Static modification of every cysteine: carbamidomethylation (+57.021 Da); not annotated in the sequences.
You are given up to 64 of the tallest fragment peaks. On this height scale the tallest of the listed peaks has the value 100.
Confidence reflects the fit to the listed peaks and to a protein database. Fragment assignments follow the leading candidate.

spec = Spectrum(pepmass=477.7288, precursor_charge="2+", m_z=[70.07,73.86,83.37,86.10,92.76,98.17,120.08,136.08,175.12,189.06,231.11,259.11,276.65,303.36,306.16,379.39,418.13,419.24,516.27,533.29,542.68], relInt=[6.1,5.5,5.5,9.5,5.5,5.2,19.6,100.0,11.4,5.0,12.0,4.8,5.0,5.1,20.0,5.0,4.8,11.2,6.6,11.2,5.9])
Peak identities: y1 +R 175.12, y2 +M 306.16, y3 +I 419.24, y4 +N 533.29, b2 +(pyro)-QF 259.11, a2 231.11, Imm-L/I 86.10, Imm-F 120.08, Imm-Y 136.08
Likeliest peptide: (pyro)-QFYNIMR
Confidence: firm
Next best: -
Formula: C44H63N11O11S; Calculated mass: 953.4429 Da; Error: +0.1 ppm; Backbone bonds with an ion: 5 of 6; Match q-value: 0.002; Precursor neutral mass: 953.443 Da; Stretches of unproven order: Q1-F2

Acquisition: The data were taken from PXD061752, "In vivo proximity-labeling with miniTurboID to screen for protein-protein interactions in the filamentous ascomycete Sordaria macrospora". Material from Sordaria macrospora was analysed. Sample details: material: mycelium, biotin affinity-enriched proteins; medium: Biomalt maize medium. Digestion of the proteins employed trypsin. Mass spectrometer: Q Exactive HF. Multiply charged fragments may be listed at their singly charged m/z, since the data were charge-deconvoluted.